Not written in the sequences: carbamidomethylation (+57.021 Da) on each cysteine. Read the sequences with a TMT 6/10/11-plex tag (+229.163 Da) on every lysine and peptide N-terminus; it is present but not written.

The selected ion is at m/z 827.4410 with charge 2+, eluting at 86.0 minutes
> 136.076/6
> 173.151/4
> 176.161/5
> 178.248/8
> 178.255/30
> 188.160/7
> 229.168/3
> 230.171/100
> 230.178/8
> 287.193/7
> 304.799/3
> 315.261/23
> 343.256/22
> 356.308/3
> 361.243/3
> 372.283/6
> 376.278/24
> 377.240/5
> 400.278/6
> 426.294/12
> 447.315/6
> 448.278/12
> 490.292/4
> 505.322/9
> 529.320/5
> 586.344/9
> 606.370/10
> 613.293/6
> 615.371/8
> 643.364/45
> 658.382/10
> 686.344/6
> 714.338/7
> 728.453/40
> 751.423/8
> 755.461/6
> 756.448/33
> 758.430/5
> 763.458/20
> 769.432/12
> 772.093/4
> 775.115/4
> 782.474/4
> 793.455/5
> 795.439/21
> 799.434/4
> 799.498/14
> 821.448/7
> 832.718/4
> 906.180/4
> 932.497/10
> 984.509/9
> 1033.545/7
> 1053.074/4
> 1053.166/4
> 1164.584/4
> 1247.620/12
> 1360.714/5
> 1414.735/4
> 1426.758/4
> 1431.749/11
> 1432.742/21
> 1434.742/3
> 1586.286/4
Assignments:
- imm Y, 136.08
- whole tag, 230.17
- a1, 315.26
- b1, 343.26
- y1, 376.28
- b2-CH4SO, 426.29
- b2, 490.29
- y2, 505.32
- y3, 606.37
- b4-CH4SO, 658.38
- y4-H2O, 751.42
- y4, 769.43
- precursor-CH4SO 2+, 795.44
- b5-CH4SO, 821.45
- y5, 932.50
- b6-CH4SO, 984.51
- y6, 1033.55
- y7, 1164.58
- y8-CH4SO, 1247.62
Suggested sequence: LM[Oxidation]MTYYTEK (high, 99%)
Mods: oxidation on M2
Formula: C69[13C]8H122N12[15N]2O21S2
Monoisotopic mass: 1652.8559 Da
Protein match: Cysteine desulfurase IscS (iscS, B8FQR1)
Residues: 21-29

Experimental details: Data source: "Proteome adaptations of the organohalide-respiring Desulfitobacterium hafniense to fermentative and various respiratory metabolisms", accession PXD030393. Species sampled: Desulfitobacterium hafniense DCB-2. Conditions of this sample: strain: DCB-2; material: cells; extract: OFF-Gel peptide fraction; fraction: 07. The protease used was trypsin. The instrument in this experiment was Orbitrap Fusion Lumos; ions were fragmented by HCD.